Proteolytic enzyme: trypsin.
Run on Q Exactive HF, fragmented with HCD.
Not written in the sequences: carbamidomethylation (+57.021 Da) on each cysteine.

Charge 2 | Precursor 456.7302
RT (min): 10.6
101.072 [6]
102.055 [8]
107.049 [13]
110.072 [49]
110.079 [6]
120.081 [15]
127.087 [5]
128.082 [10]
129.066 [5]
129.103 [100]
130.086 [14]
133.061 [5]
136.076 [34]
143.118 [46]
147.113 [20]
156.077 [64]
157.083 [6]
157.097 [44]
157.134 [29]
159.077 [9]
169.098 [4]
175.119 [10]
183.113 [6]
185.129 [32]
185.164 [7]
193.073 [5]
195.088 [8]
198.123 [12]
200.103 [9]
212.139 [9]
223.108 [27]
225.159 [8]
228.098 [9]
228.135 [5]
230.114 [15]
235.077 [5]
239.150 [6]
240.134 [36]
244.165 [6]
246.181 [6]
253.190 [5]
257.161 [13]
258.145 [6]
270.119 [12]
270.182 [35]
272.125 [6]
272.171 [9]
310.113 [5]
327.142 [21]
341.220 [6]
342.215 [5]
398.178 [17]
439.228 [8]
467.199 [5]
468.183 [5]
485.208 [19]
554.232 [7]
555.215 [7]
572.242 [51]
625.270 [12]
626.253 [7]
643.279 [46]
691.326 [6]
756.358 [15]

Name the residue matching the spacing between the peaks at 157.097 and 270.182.
Subtraction gives 113.085, which matches the residue mass of leucine or isoleucine (L/I) (113.084).

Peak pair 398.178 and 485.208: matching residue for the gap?
Peak-to-peak difference 87.030; matches serine (S), residue mass 87.032.

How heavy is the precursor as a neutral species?
First m/z − 1.00728, then × 2: 911.446 Da.

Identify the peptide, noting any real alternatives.
GVIASSAGNH (0.99)

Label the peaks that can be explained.
156.077 (y1), 270.119 (y2), 327.142 (y3), 398.178 (y4), 485.208 (y5), 572.242 (y6), 643.279 (y7), 756.358 (y8), 157.097 (b2), 270.182 (b3), 341.220 (b4), 310.113 (y3-17), 467.199 (y5-18), 468.183 (y5-17), 554.232 (y6-18), 555.215 (y6-17), 625.270 (y7-18), 626.253 (y7-17), 129.103 (a2), 101.072 (internal-AG-28), 129.066 (internal-AG), 157.134 (internal-IA-28), 159.077 (internal-AS), 185.129 (internal-IA), 110.072 (imm(H))